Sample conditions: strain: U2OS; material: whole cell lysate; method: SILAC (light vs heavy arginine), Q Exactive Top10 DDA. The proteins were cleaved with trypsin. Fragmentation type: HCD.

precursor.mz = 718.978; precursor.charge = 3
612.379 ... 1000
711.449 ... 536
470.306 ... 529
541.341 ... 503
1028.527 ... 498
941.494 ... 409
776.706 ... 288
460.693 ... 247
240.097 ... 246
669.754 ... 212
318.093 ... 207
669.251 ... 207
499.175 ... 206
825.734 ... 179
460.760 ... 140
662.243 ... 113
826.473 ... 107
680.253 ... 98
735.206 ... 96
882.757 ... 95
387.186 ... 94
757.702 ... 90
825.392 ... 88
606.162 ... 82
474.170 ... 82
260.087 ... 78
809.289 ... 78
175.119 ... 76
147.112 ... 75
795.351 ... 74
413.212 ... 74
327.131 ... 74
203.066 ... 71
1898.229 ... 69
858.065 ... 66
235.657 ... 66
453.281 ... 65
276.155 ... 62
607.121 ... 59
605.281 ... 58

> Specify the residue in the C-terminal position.
Arginine, symbol R.

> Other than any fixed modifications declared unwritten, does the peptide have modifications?
Yes, it has carbamidomethylation on C8 and deamidation on N12.

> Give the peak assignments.
y1	175.119
y4	470.306
y4++	235.657
y5	541.341
y6	612.379
y7	711.449
y8	826.473
y9	941.494
y10	1028.527
b6	680.253
b7	809.289
y4-NH3	453.281
b2-H2O	240.097
b3-H2O	327.131
b5-H2O	499.175
b6-H2O	662.243
int. SN[Deamidated]	203.066
int. SGD	260.087
int. SN[Deamidated]D	318.093

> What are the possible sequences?
EQSGDYEC[Carbamidomethyl]SASN[Deamidated]DVAAPVVR [near certain, 99%]